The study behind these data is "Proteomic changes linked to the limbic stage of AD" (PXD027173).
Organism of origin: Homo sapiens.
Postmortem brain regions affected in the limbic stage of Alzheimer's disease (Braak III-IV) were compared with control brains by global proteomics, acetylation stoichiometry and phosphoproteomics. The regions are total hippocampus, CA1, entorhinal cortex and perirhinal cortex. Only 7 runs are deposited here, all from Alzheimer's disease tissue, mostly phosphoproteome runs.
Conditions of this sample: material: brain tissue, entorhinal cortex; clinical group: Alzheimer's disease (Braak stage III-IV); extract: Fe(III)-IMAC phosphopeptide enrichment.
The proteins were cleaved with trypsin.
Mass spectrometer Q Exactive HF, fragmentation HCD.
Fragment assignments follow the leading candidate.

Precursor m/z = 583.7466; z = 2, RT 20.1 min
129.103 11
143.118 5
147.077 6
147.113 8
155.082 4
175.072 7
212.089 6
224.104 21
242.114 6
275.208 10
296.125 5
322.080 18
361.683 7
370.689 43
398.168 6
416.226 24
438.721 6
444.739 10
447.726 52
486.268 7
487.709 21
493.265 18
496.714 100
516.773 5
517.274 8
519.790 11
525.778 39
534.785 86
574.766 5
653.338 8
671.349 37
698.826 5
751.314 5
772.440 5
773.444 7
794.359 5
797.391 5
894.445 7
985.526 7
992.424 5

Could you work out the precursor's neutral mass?
Multiplying (m/z − 1.00728) by 2 gives a neutral mass of 1165.479 Da.

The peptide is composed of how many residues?
Peptide length = 12 residues.

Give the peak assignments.
496.714 (y10^2); 447.726 (y10-H3PO4^2); 370.689 (y8-H3PO4^2); 671.349 (y7); 416.226 (y4); 487.709 (y10-H2O^2); 224.104 (int SPG-H2O); 322.080 (int PGS[+79.9663]); 653.338 (y7-H2O); 517.274 (y5); 175.072 (b2); 894.445 (y10-H3PO4); 242.114 (int SPG); 147.077 (a2); 398.168 (b5-H3PO4); 797.391 (y9-H3PO4); 992.424 (y10); 155.082 (int PG)

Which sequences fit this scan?
SSPGS[+79.9663]PGTPGSR
How sure: high, 99%
Runners-up: none

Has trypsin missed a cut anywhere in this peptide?
None present.

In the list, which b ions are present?
b2.

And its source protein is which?
Microtubule-associated protein tau (MAPT, P10636), residues 515 to 526.

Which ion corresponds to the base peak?
m/z 496.714 is assigned as y10^2, that is, the last 10 residues (PGSPGTPGSR), charge 2+.